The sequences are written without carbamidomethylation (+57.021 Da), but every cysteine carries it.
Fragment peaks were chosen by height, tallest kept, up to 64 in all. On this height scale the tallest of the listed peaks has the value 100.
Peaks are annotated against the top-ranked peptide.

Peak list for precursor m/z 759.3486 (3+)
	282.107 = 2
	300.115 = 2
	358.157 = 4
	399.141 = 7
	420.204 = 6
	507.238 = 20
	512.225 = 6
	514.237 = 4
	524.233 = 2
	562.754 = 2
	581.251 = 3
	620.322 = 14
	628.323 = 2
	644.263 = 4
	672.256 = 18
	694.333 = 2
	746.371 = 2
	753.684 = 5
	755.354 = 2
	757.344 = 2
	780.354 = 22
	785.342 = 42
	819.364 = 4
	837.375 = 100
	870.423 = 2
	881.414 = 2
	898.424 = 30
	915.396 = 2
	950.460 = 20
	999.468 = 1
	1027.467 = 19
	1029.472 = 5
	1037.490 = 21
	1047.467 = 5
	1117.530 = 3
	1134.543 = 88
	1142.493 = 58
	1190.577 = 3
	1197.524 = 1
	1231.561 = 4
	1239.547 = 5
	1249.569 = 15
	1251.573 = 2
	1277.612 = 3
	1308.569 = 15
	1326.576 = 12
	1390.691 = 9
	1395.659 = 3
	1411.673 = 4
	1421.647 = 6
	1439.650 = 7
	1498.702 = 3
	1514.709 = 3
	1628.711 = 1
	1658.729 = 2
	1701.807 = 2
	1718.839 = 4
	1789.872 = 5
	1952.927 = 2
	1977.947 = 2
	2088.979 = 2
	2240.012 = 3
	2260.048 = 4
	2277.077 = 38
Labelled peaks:
  837.375 y8
  1134.543 y11
  1142.493 b9
  785.342 b6
  898.424 b7
  780.354 y7
  1037.490 y10
  507.238 y5
  950.460 y9
  1027.467 b8
  672.256 b5
  1249.569 y12
  1308.569 b11-18
  620.322 y6
  1326.576 b11
  1439.650 b12
  399.141 b3
  1421.647 b12-18
  512.225 b4
  420.204 y4
  1239.547 b10
  358.157 LED internal
  1411.673 a12
  1231.561 y12-18
  819.364 y8-18
  514.237 b8^2+
  644.263 a5
  757.344 a6
  999.468 y18-17^2+
Putative peptide: TCHLCLLEDPSLGCISGSEK (99%)
Mods: only the fixed ones
Elemental formula: C93H154N26O34S3
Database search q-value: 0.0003
Species: Mus musculus
Measured neutral mass: 2275.024 Da

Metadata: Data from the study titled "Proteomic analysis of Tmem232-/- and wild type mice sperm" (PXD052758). In terms of species, the sample is from Mus musculus. Sample conditions: material: sperm from caudal epididymis; time: 8 weeks old; multiplexed genotypes: Tmem232 knockout and wild type. Enzyme: trypsin. Instrument of acquisition: timsTOF Pro. Note that fragments of known charge are reported as if singly charged.